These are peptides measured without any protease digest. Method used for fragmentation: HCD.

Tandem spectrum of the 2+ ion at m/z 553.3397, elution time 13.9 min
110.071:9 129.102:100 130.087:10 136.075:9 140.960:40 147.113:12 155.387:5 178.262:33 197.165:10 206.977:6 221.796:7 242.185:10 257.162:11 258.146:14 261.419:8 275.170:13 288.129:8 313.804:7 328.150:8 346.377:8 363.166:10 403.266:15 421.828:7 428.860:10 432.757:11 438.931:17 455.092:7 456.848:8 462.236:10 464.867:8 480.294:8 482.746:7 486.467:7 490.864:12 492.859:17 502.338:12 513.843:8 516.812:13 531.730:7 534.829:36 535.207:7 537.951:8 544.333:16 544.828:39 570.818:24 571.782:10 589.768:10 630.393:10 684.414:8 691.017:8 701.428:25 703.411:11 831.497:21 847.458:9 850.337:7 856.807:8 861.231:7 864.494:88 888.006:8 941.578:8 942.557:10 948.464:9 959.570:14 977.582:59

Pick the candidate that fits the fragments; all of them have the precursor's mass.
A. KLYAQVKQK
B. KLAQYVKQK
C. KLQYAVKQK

A

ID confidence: high, 99%
What each peak is:
129.102: y1-H2O
130.087: y1-NH3
136.075: Y immonium
147.113: y1
242.185: b2
257.162: y2-H2O
258.146: y2-NH3
275.170: y2
363.166: internal YAQ
403.266: y3
432.757: y7^2
462.236: internal YAQV
480.294: b8^2
502.338: y4
544.333: precursor-H2O^2
544.828: precursor-NH3^2
630.393: y5
684.414: y6-NH3
701.428: y6
703.411: b6
831.497: b7
847.458: y7-NH3
864.494: y7
942.557: b8-NH3
959.570: b8
977.582: y8